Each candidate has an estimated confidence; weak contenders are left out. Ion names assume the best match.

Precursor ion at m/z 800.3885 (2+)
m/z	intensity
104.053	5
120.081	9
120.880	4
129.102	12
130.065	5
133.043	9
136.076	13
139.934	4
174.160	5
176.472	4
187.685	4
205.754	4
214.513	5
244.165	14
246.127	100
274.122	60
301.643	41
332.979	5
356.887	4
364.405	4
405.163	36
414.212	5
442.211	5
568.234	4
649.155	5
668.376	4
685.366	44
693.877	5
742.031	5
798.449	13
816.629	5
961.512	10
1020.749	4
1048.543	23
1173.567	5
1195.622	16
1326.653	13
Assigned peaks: 244.165 y2 | 685.366 y6 | 798.449 y7 | 961.512 y8 | 1048.543 y9 | 1195.622 y10 | 1326.653 y11 | 274.122 b2 | 405.163 b3 | 129.102 y1-H2O | 133.043 a1 | 246.127 a2 | 442.211 int PASW | 104.053 imm M | 120.081 imm F | 136.076 imm Y
Potential peptides:
1) C(+57.02)LMFSYLPASWPK 0.99
Theoretical neutral mass: 1598.7625 Da; Intensity explained: 75%; Bonds covered: 7 of 12; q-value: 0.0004; Order taken from the database: C1-L2, P8-W11, P12-K13

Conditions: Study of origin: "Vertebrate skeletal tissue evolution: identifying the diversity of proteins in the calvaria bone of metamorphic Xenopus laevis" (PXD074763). The sample was taken from Xenopus laevis. Experimental condition: material: calvaria bone (frontoparietal); time: stage NF60 (metamorphic tadpole). Proteins were proteolysed with trypsin. Acquired on Q Exactive HF-X. Peaks come from MaxQuant's processed lists, in which most multiply charged fragments are given as 1+.